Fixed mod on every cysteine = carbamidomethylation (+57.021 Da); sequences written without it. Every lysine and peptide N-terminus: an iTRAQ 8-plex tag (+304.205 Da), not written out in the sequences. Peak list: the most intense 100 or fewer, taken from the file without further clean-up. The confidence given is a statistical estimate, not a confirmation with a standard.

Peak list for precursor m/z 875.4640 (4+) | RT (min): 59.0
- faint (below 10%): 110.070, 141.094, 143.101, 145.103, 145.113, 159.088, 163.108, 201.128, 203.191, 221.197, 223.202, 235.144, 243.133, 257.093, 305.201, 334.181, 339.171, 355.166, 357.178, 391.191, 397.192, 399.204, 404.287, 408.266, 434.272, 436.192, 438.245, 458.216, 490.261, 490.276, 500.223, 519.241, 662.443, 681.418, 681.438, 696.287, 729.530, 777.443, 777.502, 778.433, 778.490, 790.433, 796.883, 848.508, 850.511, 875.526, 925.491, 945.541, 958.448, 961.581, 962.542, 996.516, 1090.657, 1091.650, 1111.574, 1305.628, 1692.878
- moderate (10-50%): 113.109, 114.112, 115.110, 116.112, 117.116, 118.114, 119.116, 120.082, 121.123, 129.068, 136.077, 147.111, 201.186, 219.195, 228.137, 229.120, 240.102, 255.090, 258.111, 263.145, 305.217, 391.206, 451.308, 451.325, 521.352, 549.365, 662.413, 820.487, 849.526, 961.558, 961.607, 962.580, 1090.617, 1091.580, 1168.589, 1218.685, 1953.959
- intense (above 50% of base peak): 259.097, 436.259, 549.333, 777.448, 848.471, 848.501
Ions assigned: {"451.325": "y1 +K", "681.418": "y3 +MV", "925.491": "y5 +ED", "996.516": "y6 +A", "1111.574": "y7 +N[Deamidated]", "1168.589": "y8 +G", "1305.628": "y9 +H", "796.883": "y12^2 +TAD", "1953.959": "y15 +YVV", "436.259": "b1 +M", "549.333": "b2 +I", "662.413": "b3 +L", "777.448": "b4 +D", "848.471": "b5 +A", "961.558": "b6 +I", "1090.617": "b7 +E", "1218.685": "b8 +Q", "778.433": "y4-H2O", "490.261": "y6-NH3^2", "408.266": "a1", "521.352": "a2", "820.487": "a5", "229.120": "int(LD)", "243.133": "int(IE)", "357.178": "int(EQV)", "110.070": "imm H", "136.077": "imm Y", "113.109": "tag reporter", "114.112": "tag reporter", "115.110": "tag reporter", "116.112": "tag reporter", "117.116": "tag reporter", "118.114": "tag reporter", "119.116": "tag reporter"}
Best match: MILDAIEQVGGIYVVTADHGN[Deamidated]AEDMVK selected as M+1
P(correct): 90%
Other possibilities: -
Modifications: deamidation on N21
Calculated monoisotopic mass: 3496.8043 Da
Bond coverage: 17 of 26
Neutral mass: 3497.827 Da (M+1 peak)
Residues whose order the peaks leave open: V9-I12, Y13-V15, T16-D18, E23-D24, M25-V26

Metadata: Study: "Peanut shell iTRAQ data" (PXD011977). Taxon: Arachis hypogaea. Sample conditions: run type: fraction series; material: shell; extract: high-pH reversed-phase peptide fraction; itraq channels: mixed treatment conditions. For digestion, trypsin was used. Spectra from TripleTOF 5600.